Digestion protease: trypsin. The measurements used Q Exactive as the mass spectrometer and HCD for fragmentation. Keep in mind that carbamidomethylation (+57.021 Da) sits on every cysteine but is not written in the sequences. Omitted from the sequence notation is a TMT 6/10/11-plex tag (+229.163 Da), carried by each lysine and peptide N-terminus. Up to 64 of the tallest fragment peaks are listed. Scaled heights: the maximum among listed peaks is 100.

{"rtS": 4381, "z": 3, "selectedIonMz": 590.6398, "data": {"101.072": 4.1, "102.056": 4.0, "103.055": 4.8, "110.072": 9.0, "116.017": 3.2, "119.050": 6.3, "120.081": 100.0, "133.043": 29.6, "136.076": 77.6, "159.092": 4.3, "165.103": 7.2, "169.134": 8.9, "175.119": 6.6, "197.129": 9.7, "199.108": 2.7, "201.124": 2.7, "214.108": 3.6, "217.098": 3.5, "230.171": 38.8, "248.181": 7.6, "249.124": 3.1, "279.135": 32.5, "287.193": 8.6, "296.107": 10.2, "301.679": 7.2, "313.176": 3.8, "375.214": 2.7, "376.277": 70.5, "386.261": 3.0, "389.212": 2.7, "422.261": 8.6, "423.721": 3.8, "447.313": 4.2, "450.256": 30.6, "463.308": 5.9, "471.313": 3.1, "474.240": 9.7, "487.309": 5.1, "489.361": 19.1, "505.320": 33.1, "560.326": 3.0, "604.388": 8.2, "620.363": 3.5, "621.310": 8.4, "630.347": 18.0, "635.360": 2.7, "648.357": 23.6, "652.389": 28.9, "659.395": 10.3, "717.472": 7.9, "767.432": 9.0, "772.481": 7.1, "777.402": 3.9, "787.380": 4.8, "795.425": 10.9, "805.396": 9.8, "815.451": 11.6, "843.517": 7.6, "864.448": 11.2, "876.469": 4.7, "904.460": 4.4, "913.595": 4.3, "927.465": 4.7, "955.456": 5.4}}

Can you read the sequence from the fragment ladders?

For the precursor at m/z 590.6398 in charge state 3+, the neutral mass is 1768.898 Da.

y series, read from the C-terminus, starting from water plus a proton (19.018):
y1 376.277: +357.259 = K(+229.16)
y2 505.320: +129.043 = E
y3 652.389: +147.069 = F
y4 815.451: +163.062 = Y
From the last y ion up to MH+: 954.45 = a gap, not read here

b series, reading in from the N-terminus, initial value a proton (1.007):
b1 287.193: +286.186 = G with the terminal +229.16
b2 450.256: +163.063 = Y
b4 648.357: +198.101 = perhaps P + T (order unknown)
b5 795.425: +147.068 = F
b6 955.456: +160.031 = C(+57.02)

Together the steps give GY[198.101 Da]FCYFEK, with each open stretch written as its mass.

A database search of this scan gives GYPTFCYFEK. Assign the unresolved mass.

198.101: PT, 198.100 by calculation
Calculated mass 1768.890 Da; observed 1768.898 Da.

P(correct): 0.99
Fragment assignments:
m/z 102.056: Imm-E
m/z 120.081: Imm-F
m/z 133.043: Imm-C(cam)
m/z 136.076: Imm-Y
m/z 199.108: int. PT
m/z 230.171: intact tag
m/z 249.124: int. TF
m/z 287.193: b_1
m/z 376.277: y_1
m/z 422.261: a_2
m/z 450.256: b_2
m/z 487.309: y_2-18
m/z 505.320: y_2
m/z 620.363: a_4
m/z 630.347: b_4-18
m/z 635.360: y_3-17
m/z 648.357: b_4
m/z 652.389: y_3
m/z 767.432: a_5
m/z 795.425: b_5
m/z 815.451: y_4
m/z 927.465: a_6
m/z 955.456: b_6